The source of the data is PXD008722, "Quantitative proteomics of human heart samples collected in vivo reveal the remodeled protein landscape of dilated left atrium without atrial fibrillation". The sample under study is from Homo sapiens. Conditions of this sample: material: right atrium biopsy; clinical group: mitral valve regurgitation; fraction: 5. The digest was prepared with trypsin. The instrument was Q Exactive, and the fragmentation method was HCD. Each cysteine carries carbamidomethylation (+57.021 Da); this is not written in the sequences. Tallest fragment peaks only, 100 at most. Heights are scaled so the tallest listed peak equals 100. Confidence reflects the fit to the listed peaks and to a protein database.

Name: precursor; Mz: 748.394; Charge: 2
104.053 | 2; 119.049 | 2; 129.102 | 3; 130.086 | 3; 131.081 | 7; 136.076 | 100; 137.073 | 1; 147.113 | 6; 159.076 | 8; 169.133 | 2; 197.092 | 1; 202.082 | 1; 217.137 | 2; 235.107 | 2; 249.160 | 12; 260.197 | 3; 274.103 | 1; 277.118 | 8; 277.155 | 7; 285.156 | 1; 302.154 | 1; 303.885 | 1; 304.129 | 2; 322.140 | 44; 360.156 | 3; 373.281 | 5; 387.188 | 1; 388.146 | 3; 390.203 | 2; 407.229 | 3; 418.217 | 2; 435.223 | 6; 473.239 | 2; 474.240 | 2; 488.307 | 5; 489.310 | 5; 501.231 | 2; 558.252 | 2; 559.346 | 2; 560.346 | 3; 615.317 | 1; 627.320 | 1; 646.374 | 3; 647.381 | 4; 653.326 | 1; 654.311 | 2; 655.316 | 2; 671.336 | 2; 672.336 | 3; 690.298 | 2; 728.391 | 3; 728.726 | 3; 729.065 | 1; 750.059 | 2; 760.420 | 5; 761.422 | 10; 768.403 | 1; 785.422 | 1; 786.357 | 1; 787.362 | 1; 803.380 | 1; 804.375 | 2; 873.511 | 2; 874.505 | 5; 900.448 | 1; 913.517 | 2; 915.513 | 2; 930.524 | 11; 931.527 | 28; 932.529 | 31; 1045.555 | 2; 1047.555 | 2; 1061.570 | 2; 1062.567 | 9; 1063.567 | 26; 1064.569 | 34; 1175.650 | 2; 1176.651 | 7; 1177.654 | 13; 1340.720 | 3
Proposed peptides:
  SAYLMGLNSADLLK: confident
Elemental formula: C66H110N16O21S
Monoisotopic mass: 1494.7752 Da
Explained intensity: 50%
Backbone bonds with an ion: 12 of 13
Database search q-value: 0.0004
Order not fixed by the main ion series: S1-A2
Peak assignments:
imm(M)	104.053
y1-H2O	129.102
y1-NH3	130.086
a2	131.081
imm(Y)	136.076
y1	147.113
b2	159.076
int NS	202.082
int AY	235.107
int YL-CO	249.160
y2	260.197
int SAD	274.103
int YL	277.155
int GLN	285.156
int LMG	302.154
b3-H2O	304.129
b3	322.140
y3	373.281
int SADL	387.188
int NSAD	388.146
a4	407.229
b4	435.223
y4	488.307
y5	559.346
y6	646.374
y7	760.420
y8	873.511
y9	930.524
y10	1061.570